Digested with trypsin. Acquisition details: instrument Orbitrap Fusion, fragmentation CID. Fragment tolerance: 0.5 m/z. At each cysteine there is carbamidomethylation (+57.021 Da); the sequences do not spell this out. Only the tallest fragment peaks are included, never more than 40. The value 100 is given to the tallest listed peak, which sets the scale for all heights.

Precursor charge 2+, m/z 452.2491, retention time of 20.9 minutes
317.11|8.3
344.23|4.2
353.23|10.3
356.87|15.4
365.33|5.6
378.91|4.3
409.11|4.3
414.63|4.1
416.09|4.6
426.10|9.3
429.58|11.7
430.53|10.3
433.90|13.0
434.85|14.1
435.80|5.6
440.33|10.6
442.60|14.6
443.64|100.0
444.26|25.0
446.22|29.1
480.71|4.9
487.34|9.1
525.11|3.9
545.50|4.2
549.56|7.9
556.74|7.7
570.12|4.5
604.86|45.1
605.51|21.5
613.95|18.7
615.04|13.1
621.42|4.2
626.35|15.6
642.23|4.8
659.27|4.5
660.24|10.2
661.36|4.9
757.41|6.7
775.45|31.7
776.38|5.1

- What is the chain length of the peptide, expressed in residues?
  8 residues in total.

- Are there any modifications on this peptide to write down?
  Nope.

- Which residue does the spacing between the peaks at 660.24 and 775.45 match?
  With a residue mass of 115.03, aspartate (D) matches the gap of 115.21.

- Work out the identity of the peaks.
  317.11 = y3 +LGK; 446.22 = y4 +E; 545.50 = y5 +V; 660.24 = y6 +D; 775.45 = y7 +D; 642.23 = y6-H2O; 440.33 = b4-H2O; 570.12 = b5-NH3; 443.64 = prec-H2O++; 661.36 = y6 isotope; 776.38 = y7 isotope

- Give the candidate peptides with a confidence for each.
  KDDVELGK
Certainty: 0.99